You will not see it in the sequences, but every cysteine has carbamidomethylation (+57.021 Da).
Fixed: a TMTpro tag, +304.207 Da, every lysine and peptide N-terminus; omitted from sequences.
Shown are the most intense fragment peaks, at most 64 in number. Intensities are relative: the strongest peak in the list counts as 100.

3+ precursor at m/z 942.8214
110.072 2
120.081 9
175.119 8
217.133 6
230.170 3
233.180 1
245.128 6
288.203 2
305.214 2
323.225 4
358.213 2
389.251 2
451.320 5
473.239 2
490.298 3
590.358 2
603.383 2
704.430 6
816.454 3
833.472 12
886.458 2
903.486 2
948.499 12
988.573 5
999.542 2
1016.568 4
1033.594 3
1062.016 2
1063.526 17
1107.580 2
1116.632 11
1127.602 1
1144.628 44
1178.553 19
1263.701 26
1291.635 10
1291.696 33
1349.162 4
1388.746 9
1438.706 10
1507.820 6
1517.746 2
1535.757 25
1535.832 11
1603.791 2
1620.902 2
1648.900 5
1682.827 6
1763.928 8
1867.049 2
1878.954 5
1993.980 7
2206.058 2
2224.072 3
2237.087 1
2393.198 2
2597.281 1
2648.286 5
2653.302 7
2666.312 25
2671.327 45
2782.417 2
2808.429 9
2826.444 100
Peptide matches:
#1 ERPESLQFPFLDDDETITTIR (0.99)
Mods: only the fixed ones
Chemical formula: C119[13C]7H197N29[15N]2O42
Calculated monoisotopic mass: 2825.4408 Da
Cleavages seen: 19 of 20
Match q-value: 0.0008
Protein match: 2',3'-cyclic-nucleotide 3'-phosphodiesterase (CNP, A0A9F2PNB9)
Residues the ladder does not order: P3-E4
Explained peaks:
2826.44,parent
1144.63,b7
1291.70,b8
1263.70,a8
1535.76,y13
1178.55,y10
1063.53,y9
948.50,y8
833.47,y7
1116.63,a7
1438.71,y12
1291.64,y11
120.08,imm(F)
1388.75,b9
175.12,y1
1763.93,b12
1993.98,b14
704.43,y6
1682.83,y14
217.13,int FP-CO
245.13,int FP
1648.90,b11
1878.95,b13
988.57,a6
1016.57,b6
816.45,b4
2224.07,b16
490.30,y4
2393.20,y20
886.46,b5-NH3
903.49,b5
603.38,y5
1062.02,b15++
2206.06,b16-H2O
1620.90,a11
473.24,int PFLD
999.54,b6-NH3
1517.75,y13-H2O
358.21,int PFL
590.36,b2
288.20,y2
389.25,y3
305.21,whole tag
1127.60,b7-NH3
2237.09,y19

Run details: Material from Python bivittatus was analysed. Sample conditions: material: heart ventricle tissue; mixed: pooled feeding timepoints (TMT multiplex). Digested with trypsin. Note that the instrument was Q Exactive HF-X. Where isotope peaks gave a fragment's charge, it was converted to its singly charged m/z.